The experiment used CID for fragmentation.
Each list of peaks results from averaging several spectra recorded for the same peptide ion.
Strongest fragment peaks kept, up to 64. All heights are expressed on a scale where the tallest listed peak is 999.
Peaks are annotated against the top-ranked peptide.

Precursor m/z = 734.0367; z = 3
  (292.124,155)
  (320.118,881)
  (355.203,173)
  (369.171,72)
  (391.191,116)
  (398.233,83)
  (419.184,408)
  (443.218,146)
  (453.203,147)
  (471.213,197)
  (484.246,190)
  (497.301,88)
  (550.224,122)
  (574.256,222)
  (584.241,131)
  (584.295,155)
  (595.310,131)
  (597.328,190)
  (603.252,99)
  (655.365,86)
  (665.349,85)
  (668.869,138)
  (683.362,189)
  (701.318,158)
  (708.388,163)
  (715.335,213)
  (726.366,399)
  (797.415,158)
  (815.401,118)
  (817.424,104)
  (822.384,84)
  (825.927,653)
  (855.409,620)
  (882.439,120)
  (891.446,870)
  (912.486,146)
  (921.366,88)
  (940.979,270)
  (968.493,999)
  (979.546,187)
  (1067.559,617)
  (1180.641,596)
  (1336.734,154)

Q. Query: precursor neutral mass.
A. Multiplying (m/z − 1.00728) by 3 gives a neutral mass of 2199.088 Da.

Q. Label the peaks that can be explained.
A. 968.493 -> y8, 320.118 -> b3, 891.446 -> y17^2, 825.927 -> y16^2, 855.409 -> y7, 1067.559 -> y9, 1180.641 -> y10, 419.184 -> b4, 726.366 -> y6, 940.979 -> y18^2, 597.328 -> y5, 484.246 -> y4, 355.203 -> y3, 797.415 -> y15^2, 292.124 -> a3, 1336.734 -> y12, 668.869 -> y12^2, 550.224 -> b5, 882.439 -> y17-18^2, 391.191 -> a4, 921.366 -> b10

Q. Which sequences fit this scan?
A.
1. DGFVMGEGAGVLVLEELEHAK (very high, 99%)